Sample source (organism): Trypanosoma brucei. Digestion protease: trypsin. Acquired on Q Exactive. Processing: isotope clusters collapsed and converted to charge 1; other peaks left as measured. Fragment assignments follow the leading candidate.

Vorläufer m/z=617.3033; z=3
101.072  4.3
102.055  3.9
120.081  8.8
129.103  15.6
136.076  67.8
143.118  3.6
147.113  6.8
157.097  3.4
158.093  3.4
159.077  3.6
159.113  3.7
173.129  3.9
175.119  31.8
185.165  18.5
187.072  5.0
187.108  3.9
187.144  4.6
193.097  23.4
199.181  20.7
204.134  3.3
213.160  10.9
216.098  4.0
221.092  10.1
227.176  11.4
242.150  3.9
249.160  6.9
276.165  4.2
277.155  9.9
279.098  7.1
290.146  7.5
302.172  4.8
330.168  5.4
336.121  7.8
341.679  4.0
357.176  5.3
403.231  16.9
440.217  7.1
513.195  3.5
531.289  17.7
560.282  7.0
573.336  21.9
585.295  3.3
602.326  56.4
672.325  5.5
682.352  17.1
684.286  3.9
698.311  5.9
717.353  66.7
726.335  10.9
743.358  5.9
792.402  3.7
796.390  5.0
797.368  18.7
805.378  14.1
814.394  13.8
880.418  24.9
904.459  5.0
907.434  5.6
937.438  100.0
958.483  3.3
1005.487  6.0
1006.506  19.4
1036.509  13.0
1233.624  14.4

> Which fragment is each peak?
101.07 = imm. Q, 102.06 = imm. E, 129.10 = VG-CO internal, 136.08 = imm. Y, 157.10 = VG internal, 158.09 = y1-NH3, 159.08 = DA-CO internal, 175.12 = y1, 185.17 = a2, 187.07 = DA internal, 193.10 = GY-CO internal, 213.16 = b2, 216.10 = NT internal, 221.09 = GY internal, 242.15 = QL internal, 279.10 = YD internal, 290.15 = y2, 336.12 = GYD internal, 357.18 = LEN internal, 403.23 = y3, 531.29 = y4, 585.30 = y5-NH3, 602.33 = y5, 672.33 = b6, 717.35 = y6, 726.34 = b7-NH3, 743.36 = b7, 796.39 = b8-H2O, 797.37 = b8-NH3, 814.39 = b8, 880.42 = y7, 937.44 = y8, 1036.51 = y9

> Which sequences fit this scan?
VLENTDAAVGYDAQLDR (confidence 0.99)

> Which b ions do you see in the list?
b2, b6, b7 and b8.

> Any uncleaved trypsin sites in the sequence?
No, none.

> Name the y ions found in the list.
y1, y2, y3, y4, y5, y6, y7, y8 and y9.